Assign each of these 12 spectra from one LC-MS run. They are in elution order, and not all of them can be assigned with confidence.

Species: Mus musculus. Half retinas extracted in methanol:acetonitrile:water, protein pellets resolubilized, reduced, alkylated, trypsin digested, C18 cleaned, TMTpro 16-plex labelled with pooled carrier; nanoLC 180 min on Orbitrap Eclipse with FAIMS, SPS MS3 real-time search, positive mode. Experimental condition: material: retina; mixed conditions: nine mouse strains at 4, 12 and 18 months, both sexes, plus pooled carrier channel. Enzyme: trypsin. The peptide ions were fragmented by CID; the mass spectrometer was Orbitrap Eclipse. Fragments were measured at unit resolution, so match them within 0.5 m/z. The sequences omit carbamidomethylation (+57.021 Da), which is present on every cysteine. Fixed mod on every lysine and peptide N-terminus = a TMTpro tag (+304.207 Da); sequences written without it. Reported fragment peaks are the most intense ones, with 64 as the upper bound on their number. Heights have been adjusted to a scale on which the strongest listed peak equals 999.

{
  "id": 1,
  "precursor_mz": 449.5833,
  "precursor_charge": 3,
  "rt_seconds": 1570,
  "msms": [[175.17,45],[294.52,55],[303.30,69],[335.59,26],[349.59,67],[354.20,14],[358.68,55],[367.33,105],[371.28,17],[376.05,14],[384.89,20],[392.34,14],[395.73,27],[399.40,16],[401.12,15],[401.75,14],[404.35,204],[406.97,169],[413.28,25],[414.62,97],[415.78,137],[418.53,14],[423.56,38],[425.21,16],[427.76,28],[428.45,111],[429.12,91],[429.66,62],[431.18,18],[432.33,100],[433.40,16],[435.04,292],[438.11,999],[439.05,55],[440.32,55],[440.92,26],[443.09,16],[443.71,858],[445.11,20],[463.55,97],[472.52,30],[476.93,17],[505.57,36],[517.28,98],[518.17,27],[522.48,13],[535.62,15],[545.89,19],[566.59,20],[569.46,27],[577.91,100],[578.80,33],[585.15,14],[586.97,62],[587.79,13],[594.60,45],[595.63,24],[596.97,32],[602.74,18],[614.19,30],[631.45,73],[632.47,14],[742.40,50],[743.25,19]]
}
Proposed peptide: unidentified
Measured neutral mass: 1345.728 Da

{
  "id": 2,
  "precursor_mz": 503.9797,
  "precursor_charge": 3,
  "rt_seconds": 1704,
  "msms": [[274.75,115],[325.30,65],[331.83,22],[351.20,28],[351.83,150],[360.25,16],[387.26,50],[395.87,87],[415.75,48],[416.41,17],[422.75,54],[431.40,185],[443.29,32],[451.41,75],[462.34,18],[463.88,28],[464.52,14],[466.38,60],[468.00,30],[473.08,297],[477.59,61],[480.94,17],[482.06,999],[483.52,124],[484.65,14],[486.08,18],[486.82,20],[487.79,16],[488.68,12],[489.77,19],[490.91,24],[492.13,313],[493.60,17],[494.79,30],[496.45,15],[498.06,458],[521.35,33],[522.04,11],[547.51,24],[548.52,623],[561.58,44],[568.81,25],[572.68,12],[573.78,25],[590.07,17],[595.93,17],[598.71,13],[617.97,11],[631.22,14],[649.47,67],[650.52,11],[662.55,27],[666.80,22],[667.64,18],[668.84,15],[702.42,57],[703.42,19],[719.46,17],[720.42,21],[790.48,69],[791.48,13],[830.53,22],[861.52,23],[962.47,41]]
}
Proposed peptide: no peptide assigned
Measured neutral mass: 1508.917 Da

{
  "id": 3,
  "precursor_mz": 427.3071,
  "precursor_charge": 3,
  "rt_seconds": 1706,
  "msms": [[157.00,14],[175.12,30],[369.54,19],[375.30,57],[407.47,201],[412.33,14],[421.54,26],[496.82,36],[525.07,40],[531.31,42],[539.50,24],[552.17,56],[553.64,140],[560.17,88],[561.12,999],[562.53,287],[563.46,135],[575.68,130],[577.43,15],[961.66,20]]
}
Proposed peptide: no peptide assigned
Measured neutral mass: 1278.899 Da

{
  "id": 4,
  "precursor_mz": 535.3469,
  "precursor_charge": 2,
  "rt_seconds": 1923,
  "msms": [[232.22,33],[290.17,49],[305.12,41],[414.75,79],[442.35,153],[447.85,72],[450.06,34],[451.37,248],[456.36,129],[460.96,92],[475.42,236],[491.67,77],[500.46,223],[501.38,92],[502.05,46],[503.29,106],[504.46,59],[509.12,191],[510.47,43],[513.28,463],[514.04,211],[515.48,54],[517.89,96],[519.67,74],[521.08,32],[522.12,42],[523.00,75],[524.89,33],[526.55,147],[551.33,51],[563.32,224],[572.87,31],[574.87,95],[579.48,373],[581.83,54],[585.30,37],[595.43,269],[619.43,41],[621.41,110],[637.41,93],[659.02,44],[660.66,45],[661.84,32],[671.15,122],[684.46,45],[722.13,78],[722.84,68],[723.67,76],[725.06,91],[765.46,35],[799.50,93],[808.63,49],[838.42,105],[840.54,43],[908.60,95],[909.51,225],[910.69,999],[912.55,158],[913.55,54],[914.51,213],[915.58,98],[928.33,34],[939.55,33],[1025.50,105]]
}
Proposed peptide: none found
Measured neutral mass: 1068.679 Da

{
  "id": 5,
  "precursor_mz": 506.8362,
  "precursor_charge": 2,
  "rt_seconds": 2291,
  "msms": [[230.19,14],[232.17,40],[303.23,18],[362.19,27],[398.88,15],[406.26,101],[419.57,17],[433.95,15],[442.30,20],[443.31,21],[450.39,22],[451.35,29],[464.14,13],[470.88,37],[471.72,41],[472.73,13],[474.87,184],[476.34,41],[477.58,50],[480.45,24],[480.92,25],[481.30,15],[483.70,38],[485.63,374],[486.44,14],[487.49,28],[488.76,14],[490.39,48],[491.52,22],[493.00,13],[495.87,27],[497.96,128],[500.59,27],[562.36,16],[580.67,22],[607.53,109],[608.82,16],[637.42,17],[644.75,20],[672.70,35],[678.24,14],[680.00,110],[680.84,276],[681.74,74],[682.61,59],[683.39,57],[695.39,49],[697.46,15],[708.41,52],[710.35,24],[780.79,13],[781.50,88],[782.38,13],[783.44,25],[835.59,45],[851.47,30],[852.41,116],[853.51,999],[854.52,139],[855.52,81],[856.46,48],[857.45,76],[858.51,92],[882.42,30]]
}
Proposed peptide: no peptide assigned
Measured neutral mass: 1011.658 Da

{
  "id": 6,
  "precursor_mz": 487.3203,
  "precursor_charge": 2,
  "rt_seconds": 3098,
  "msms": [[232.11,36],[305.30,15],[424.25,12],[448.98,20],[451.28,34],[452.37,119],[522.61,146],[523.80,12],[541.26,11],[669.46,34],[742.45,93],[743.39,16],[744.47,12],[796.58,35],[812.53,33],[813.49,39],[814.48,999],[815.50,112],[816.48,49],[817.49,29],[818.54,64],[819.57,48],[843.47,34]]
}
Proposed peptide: unassigned
Measured neutral mass: 972.626 Da

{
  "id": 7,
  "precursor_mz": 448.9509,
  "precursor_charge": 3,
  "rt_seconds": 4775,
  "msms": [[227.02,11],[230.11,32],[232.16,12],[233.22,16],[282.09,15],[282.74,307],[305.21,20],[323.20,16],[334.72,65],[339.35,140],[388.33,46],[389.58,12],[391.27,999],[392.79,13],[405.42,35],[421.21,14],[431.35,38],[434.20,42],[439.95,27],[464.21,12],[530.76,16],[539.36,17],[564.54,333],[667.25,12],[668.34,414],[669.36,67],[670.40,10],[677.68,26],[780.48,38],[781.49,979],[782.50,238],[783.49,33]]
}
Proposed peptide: unknown
Measured neutral mass: 1343.831 Da

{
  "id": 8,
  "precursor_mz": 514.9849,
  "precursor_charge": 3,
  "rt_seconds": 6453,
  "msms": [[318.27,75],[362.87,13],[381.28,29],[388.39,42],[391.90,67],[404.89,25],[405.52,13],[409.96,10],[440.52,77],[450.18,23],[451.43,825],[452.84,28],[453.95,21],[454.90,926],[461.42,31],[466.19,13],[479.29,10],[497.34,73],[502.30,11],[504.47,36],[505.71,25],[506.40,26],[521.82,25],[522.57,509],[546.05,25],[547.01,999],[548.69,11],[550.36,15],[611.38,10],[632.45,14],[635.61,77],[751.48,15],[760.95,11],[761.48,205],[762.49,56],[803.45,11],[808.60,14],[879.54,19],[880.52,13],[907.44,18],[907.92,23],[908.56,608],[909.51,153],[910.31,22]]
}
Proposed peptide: not identified
Measured neutral mass: 1541.933 Da

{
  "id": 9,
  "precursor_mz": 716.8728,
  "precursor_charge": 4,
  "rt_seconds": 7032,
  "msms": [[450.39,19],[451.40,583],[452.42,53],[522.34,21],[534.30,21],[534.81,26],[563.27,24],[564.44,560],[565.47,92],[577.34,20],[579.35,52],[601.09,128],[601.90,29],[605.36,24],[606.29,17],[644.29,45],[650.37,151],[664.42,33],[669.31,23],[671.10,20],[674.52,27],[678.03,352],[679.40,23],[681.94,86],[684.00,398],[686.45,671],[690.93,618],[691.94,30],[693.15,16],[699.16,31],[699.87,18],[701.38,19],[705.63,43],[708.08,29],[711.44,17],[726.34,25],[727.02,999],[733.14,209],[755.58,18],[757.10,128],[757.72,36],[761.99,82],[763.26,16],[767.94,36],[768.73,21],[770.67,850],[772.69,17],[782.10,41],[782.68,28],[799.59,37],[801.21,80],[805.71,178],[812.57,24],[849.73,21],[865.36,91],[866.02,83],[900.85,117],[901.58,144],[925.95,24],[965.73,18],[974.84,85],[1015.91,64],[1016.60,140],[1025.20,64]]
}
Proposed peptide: none found
Measured neutral mass: 2863.462 Da

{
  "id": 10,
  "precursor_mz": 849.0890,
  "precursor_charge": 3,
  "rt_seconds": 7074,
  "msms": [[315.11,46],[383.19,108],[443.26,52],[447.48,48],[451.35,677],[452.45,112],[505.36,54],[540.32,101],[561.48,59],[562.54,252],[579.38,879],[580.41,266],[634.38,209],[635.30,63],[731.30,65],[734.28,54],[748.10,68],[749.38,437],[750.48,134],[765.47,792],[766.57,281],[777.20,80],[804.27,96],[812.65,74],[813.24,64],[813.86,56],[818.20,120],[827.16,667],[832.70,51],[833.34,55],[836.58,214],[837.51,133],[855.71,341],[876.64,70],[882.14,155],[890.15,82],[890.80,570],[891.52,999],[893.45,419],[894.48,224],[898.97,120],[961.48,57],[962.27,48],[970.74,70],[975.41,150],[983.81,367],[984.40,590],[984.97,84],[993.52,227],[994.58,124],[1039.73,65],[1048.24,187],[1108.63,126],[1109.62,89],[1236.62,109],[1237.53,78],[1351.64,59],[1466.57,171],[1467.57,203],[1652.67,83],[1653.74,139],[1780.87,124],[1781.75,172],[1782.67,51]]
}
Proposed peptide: unknown
Measured neutral mass: 2544.245 Da

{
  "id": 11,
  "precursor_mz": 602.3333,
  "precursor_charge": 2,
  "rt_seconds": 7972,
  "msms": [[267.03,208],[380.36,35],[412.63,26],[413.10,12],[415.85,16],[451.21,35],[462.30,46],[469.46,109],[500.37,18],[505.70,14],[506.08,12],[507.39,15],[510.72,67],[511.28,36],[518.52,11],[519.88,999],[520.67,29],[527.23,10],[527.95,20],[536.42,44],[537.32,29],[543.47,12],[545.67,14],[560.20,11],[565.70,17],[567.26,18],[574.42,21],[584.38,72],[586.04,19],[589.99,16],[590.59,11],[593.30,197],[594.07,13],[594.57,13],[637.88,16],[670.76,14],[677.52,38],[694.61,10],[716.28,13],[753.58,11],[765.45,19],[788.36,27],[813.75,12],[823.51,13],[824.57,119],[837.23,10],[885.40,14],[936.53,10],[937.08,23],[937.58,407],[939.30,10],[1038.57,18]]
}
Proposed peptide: no peptide assigned
Measured neutral mass: 1202.652 Da

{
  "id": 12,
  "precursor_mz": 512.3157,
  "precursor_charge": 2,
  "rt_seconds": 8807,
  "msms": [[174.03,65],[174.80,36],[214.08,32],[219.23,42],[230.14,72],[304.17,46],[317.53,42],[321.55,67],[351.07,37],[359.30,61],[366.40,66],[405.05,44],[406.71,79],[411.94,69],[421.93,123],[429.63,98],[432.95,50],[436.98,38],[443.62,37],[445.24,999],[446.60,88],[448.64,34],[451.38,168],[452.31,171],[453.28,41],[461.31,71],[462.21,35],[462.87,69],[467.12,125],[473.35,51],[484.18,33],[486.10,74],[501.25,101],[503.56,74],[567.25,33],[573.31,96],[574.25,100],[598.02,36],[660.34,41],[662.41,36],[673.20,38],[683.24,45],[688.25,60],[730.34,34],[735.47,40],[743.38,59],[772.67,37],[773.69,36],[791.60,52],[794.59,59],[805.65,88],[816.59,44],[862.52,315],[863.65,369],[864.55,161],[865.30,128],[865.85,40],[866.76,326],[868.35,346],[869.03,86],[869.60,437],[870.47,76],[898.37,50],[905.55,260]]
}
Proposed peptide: none found
Measured neutral mass: 1022.617 Da